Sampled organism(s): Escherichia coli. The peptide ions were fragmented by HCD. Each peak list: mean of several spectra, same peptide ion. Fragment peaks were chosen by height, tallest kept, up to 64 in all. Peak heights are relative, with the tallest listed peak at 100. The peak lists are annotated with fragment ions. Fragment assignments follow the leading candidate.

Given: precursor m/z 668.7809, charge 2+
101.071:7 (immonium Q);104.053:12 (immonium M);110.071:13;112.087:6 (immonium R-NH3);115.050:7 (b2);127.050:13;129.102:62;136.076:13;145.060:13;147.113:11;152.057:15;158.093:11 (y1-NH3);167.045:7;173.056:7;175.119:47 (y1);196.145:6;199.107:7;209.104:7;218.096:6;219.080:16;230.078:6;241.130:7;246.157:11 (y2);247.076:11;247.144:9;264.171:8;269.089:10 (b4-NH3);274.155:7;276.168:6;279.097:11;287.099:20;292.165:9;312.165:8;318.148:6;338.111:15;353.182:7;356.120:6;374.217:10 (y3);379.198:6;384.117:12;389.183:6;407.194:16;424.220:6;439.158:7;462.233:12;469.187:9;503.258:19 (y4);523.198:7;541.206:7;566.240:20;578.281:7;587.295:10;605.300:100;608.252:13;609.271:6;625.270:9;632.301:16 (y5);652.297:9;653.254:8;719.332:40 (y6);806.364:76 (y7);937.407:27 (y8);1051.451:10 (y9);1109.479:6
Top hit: GGNGNMSSEEQAR
Probability correct: 99%
Modifications: none
Formula: C49H81N19O23S
Calculated monoisotopic mass: 1335.5473 Da
Intensity explained: 34%
Bond coverage: 10 of 12
Species: Escherichia coli